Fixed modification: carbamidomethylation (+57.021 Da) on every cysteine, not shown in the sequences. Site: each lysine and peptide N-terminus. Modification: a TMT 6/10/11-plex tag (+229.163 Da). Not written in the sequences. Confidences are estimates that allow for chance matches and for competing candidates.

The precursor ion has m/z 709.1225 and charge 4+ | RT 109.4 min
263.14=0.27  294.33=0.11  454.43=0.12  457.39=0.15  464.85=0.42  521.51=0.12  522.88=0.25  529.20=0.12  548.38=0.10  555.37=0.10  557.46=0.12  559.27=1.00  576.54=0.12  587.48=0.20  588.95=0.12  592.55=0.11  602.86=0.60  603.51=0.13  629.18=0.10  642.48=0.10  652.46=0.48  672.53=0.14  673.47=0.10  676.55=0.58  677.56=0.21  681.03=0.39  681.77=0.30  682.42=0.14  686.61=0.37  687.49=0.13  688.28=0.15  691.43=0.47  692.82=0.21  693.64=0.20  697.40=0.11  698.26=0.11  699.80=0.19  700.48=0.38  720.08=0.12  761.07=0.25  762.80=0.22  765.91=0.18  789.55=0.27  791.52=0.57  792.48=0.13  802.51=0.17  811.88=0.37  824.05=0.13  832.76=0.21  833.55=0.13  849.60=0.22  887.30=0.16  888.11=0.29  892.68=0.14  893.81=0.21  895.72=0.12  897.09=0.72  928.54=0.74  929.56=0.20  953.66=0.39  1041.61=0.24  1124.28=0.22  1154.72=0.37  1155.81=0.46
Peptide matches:
* KPGTAMCVGCGSQIHDQFILR | 0.99
Formula: C116[13C]8H203N33[15N]2O34S3
Calculated monoisotopic mass: 2832.4603 Da
Matched intensity: 53%
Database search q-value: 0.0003
Assigned peaks: y4 = 548.38, y5 = 676.55, y6 = 791.52, y7 = 928.54, y7(2+) = 464.85, y8 = 1041.61, y8(2+) = 521.51, y10(2+) = 629.18, y13(2+) = 765.91, y20(2+) = 1124.28, b1 = 587.48, b1(2+) = 294.33, b5(2+) = 457.39, b6(2+) = 522.88, b7(2+) = 602.86, b8(2+) = 652.46, b9(2+) = 681.03, b10(2+) = 761.07, b11(2+) = 789.55, b13(2+) = 897.09, b14(2+) = 953.66, b18(3+) = 811.88, b12-H2O(2+) = 824.05, b13-H2O(2+) = 888.11, y15(2+) or b5-H2O = 895.72, y5 13C = 677.56, y6 13C = 792.48, y7 13C = 929.56

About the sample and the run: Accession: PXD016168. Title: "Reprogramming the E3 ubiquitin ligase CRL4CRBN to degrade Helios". Material from Homo sapiens was analysed. The study develops small-molecule molecular glues that reprogram the CRL4-CRBN E3 ligase to degrade the Treg transcription factor Helios. Global proteomics in Jurkat cells treated with DMSO (triplicate) or 1 µM of compound ALV1 or ALV2 for 4 hours assesses degradation selectivity, with all conditions multiplexed in one TMT 11-plex pool analysed as 24 fractions. The proteins were cleaved with trypsin. Mass spectrometer: Orbitrap Fusion Lumos. Fragmentation method: CID. Fragment tolerance: 0.5 m/z.